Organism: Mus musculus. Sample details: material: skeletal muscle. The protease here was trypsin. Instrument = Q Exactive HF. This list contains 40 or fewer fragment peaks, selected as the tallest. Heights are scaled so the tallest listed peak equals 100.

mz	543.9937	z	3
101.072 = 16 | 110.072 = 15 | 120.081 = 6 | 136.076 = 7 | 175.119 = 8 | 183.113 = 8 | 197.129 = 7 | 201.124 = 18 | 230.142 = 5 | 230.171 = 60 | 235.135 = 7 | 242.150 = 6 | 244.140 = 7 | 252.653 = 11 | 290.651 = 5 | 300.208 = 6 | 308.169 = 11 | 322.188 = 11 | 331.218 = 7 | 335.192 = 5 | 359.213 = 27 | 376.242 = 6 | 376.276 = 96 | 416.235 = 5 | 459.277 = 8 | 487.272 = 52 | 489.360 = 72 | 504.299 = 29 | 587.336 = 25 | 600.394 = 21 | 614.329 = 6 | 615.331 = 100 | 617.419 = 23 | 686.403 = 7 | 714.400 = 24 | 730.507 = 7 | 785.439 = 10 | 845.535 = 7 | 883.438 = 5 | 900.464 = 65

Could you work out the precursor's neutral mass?
Using (m/z − 1.00728) × 3, the mass is 1628.959 Da.

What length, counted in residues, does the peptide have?
10 residues long.

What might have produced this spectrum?
1) [+229.1629]-EQQVADLQLK[+229.1629]	0.99

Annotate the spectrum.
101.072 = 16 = imm Q | 110.072 = 15 = unknown | 120.081 = 6 = unknown | 136.076 = 7 = unknown | 175.119 = 8 = unknown | 183.113 = 8 = unknown | 197.129 = 7 = unknown | 201.124 = 18 = unknown | 230.142 = 5 = unknown | 230.171 = 60 = intact tag | 235.135 = 7 = unknown | 242.150 = 6 = int. LQ | 244.140 = 7 = unknown | 252.653 = 11 = unknown | 290.651 = 5 = unknown | 300.208 = 6 = unknown | 308.169 = 11 = unknown | 322.188 = 11 = unknown | 331.218 = 7 = a1 | 335.192 = 5 = unknown | 359.213 = 27 = b1 | 376.242 = 6 = unknown | 376.276 = 96 = y1 | 416.235 = 5 = unknown | 459.277 = 8 = a2 | 487.272 = 52 = b2 | 489.360 = 72 = y2 | 504.299 = 29 = unknown | 587.336 = 25 = a3 | 600.394 = 21 = y3-NH3 | 614.329 = 6 = unknown | 615.331 = 100 = b3 | 617.419 = 23 = y3 | 686.403 = 7 = a4 | 714.400 = 24 = b4 | 730.507 = 7 = y4 | 785.439 = 10 = b5 | 845.535 = 7 = y5 | 883.438 = 5 = b6-NH3 | 900.464 = 65 = b6

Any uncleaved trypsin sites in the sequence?
Zero.

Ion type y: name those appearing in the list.
y1, y2, y3, y4 and y5.